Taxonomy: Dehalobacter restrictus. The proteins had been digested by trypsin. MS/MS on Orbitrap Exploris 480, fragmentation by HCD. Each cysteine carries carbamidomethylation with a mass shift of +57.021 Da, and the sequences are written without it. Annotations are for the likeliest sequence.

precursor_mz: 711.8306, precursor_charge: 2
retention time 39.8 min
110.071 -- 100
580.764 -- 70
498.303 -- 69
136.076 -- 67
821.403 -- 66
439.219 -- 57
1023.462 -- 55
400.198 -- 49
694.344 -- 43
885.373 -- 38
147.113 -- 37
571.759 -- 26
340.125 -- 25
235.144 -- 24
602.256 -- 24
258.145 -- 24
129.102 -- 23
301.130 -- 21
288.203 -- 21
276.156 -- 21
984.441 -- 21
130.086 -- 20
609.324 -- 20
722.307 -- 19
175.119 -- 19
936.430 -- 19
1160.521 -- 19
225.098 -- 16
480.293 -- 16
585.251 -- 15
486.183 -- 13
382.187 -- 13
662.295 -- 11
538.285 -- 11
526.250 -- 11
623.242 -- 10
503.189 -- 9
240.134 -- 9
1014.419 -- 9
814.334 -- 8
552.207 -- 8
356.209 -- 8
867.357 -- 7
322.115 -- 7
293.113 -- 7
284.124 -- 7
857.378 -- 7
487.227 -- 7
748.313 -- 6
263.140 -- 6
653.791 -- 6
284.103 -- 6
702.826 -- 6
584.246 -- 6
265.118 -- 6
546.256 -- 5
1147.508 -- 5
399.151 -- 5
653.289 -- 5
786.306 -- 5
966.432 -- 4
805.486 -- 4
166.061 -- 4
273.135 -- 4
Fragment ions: 147.113 is y1 +K; 276.156 is y2 +E; 439.219 is y3 +Y; 538.285 is y4 +V; 609.324 is y5 +A; 821.403 is y7 +PD; 936.430 is y8 +D; 1023.462 is y9 +S; 1160.521 is y10 +H; 580.764 is y10++; 662.295 is y11++ +Y; 263.140 is b2 +VY; 400.198 is b3 +H; 487.227 is b4 +S; 602.256 is b5 +D; 814.334 is b7 +PD; 885.373 is b8 +A; 984.441 is b9 +V; 1147.508 is b10 +Y; 129.102 is y1-H2O; 130.086 is y1-NH3; 258.145 is y2-H2O; 571.759 is y10-H2O++; 653.289 is y11-H2O++; 382.187 is b3-H2O; 584.246 is b5-H2O; 867.357 is b8-H2O; 966.432 is b9-H2O; 235.144 is a2; 857.378 is a8; 702.826 is p-H2O++; 225.098 is int HS; 265.118 is int YE-CO; 273.135 is int YH-CO; 284.124 is int PDA; 293.113 is int YE; 301.130 is int YH; 322.115 is int HSD-H2O; 340.125 is int HSD; 399.151 is int DPDA; 503.189 is int YHSD; 546.256 is int PDAVY; 110.071 is immonium H; 136.076 is immonium Y; 653.791 is y11-H2O++ isotope
Ranked matches: {"VYHSDPDAVYEK": "firm"}
Modified residues: none | Monoisotopic mass: 1421.6463 Da | Precursor mass error: +0.2 ppm | Share of listed intensity explained: 77% | Source protein: 3-isopropylmalate dehydratase large subunit (leuC, A0A857DJJ4) | Protein positions: 249-260 | Protein's organism: Dehalobacter restrictus | Order not shown by the fragments: P6-D7